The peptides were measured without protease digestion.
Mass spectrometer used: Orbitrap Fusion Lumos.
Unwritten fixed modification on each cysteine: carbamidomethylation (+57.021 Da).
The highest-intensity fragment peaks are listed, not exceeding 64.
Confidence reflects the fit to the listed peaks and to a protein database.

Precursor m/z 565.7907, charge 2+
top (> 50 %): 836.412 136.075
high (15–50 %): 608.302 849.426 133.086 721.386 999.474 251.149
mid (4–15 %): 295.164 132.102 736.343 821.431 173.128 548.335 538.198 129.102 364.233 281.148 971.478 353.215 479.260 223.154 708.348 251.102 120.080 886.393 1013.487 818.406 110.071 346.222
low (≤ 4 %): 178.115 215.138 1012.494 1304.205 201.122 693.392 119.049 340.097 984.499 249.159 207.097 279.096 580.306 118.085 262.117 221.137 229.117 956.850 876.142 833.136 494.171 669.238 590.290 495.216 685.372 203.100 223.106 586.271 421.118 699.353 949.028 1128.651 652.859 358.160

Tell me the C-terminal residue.
L/I, leucine or isoleucine.

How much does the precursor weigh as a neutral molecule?
Taking the proton mass 1.00728 off the m/z and then multiplying by 2 gives 1129.567 Da.

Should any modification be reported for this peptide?
No, nothing to report.

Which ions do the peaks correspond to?
836.412 b7
136.075 imm(Y)
608.302 b5
721.386 b6
999.474 b8
251.149 b2
295.164 y2
132.102 y1
364.233 b3
971.478 a8
479.260 b4
223.154 a2
251.102 int. DY-CO
818.406 b7-H2O
110.071 imm(H)
346.222 b3-H2O
201.122 int. ID-CO
693.392 a6
279.096 int. DY
580.306 a5
229.117 int. ID
590.290 b5-H2O
358.160 int. IDE

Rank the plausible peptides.
HLIDELDYI (confidence 99%)

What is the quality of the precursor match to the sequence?
Calculated m/z 565.7900 implies an error of +1.2 ppm.